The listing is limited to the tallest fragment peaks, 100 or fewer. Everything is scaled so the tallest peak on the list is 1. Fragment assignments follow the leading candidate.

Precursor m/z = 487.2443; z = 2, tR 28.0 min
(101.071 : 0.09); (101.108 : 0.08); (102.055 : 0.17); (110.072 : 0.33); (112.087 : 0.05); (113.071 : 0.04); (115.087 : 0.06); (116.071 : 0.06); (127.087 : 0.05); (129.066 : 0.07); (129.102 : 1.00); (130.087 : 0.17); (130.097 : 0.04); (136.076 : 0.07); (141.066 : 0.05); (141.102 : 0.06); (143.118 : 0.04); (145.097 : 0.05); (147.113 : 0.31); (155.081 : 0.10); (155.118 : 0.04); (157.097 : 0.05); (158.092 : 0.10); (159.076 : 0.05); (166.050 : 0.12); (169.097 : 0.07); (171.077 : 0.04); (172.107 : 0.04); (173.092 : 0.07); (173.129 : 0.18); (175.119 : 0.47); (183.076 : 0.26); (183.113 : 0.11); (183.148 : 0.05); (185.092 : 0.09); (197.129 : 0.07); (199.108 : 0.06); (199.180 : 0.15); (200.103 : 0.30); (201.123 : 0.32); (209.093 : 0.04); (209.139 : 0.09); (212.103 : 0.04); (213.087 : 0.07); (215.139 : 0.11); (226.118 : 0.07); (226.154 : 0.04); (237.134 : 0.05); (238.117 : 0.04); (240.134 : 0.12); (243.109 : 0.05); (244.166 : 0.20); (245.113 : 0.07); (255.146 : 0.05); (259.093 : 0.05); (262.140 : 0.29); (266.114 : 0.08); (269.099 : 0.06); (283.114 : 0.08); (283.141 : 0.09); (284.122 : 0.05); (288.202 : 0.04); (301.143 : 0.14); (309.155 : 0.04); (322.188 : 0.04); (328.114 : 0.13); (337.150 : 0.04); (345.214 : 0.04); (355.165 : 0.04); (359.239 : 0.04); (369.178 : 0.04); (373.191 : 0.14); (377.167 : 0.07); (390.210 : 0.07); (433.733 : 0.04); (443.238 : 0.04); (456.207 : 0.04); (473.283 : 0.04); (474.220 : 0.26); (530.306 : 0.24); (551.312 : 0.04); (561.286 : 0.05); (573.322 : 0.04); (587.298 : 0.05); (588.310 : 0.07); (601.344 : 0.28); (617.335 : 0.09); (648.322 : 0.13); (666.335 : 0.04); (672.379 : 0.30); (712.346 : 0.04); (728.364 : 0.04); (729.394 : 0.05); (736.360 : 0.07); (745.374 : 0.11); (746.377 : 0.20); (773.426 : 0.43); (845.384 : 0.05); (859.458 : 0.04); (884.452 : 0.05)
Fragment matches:
| m/z | ion |
|---|---|
| 147.113 | y1 |
| 262.140 | y2 |
| 377.167 | y3 |
| 474.220 | y4 |
| 587.298 | y5 |
| 845.384 | y7 |
| 712.346 | b6 |
| 129.102 | y1-18 |
| 130.087 | y1-17 |
| 245.113 | y2-17 |
| 456.207 | y4-18 |
| 240.134 | b2-18 |
| 369.178 | b3-18 |
| 101.108 | a1 |
| 102.055 | imm E |
Putative IDs:
  KEELPDDK: 90%
Modified residues: none
Chemical formula: C41H68N10O17
Calculated mass: 972.4764 Da
Backbone bonds with an ion: 6 of 7
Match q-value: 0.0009

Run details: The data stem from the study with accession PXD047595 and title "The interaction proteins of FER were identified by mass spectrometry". Species of origin: Arabidopsis thaliana. Enzyme: trypsin. Mass spectrometer Q Exactive Plus, fragmentation HCD.